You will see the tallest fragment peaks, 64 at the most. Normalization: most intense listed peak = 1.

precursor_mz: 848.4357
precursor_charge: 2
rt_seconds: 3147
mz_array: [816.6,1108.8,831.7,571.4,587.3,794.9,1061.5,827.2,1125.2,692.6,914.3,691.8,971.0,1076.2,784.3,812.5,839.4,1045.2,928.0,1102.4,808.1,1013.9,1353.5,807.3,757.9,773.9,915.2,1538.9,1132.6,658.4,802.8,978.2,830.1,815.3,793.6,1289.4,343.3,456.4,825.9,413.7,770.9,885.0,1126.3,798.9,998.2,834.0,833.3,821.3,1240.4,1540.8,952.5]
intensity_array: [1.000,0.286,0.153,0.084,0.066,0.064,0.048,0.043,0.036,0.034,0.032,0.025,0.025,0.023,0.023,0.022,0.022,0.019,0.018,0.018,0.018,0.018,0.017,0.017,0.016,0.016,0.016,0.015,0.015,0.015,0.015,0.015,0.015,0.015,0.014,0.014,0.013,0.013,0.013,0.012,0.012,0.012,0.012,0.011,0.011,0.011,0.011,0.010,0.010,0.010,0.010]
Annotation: 587.3 y4+, 1125.2 y8+, 571.4 b3+, 839.4 prec-H2O++, 1126.3 y8+ isotope
Best candidate: (tmt)-ILDM(ox)C(cam)C(cam)APGGK(tmt) (confidence 99%)
Chemical formula: C65[13C]8H124N16[15N]2O21S3
Monoisotopic mass: 1694.8560 Da
Backbone bonds with an ion: 2 of 10
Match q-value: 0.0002
Measured neutral mass: 1694.857 Da

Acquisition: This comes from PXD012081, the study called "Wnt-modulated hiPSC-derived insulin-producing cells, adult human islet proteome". The sample under study is from Homo sapiens. Conditions of this sample: run type: fraction series; material: hiPSC-derived pancreatic endocrine cells and adult pancreatic islets (mixed in TMT pool); extract: basic pH reversed-phase peptide fraction. Enzyme: trypsin. Precursors were fragmented using CID; instrument: Orbitrap Fusion. Expect fragment mass errors of up to 0.5 m/z.